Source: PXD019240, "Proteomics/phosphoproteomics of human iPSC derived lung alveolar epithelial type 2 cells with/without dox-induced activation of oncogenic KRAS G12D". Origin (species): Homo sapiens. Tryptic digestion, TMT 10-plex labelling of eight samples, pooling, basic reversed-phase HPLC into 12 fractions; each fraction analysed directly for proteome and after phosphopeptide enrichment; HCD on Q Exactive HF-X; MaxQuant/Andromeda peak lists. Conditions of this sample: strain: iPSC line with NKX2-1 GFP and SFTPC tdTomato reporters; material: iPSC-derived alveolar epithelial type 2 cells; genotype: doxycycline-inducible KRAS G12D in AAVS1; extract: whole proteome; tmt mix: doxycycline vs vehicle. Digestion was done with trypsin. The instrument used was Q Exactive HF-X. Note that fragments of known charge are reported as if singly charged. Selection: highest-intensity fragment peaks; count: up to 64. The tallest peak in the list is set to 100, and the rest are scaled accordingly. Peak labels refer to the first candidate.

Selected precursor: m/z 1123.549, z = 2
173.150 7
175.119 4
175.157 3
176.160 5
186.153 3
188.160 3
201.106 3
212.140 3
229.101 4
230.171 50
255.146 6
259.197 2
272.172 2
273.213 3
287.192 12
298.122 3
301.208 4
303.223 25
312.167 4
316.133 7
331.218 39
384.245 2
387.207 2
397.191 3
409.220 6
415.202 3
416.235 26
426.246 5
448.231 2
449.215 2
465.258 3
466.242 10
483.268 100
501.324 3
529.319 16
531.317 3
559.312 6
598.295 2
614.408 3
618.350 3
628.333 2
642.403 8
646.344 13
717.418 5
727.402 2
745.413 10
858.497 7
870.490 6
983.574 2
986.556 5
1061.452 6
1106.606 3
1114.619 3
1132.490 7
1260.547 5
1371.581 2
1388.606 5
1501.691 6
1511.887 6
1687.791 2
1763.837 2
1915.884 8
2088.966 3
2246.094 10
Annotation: 175.119: y_1, 201.106: int. PM-CO, 229.101: int. PM, 230.171: cleaved tag, 255.146: y_2-NH3, 272.172: y_2, 298.122: int. PMS-H2O, 303.223: a_1, 312.167: y_3-NH3, 316.133: int. PMS, 331.218: b_1, 409.220: y_4-NH3, 415.202: int. PMSV, 426.246: y_4, 466.242: y_5-NH3, 483.268: y_5, 531.317: a_3, 559.312: b_3, 598.295: y_6, 618.350: a_4, 628.333: b_4-H2O, 646.344: b_4, 717.418: a_5, 727.402: b_5-H2O, 745.413: b_5, 858.497: b_6, 986.556: b_7, 1061.452: y_11, 1114.619: b_8, 1132.490: y_12, 1260.547: y_13, 1371.581: y_14-NH3, 1388.606: y_14, 1501.691: y_15, 1687.791: y_17, 1763.837: b_15, 1915.884: y_19, 2246.094: p
Peptide candidates: {"[+229.1629]-TPMSVLQQAGGSMMDGPGPR": "very strong, 99%"}
Modifications: a TMT 6/10/11-plex tag on the N-terminus; Theoretical neutral mass: 2245.0856 Da; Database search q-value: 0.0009; From protein: Serine/arginine repetitive matrix protein 2 (SRRM2, Q9UQ35); Observed mass: 2245.083 Da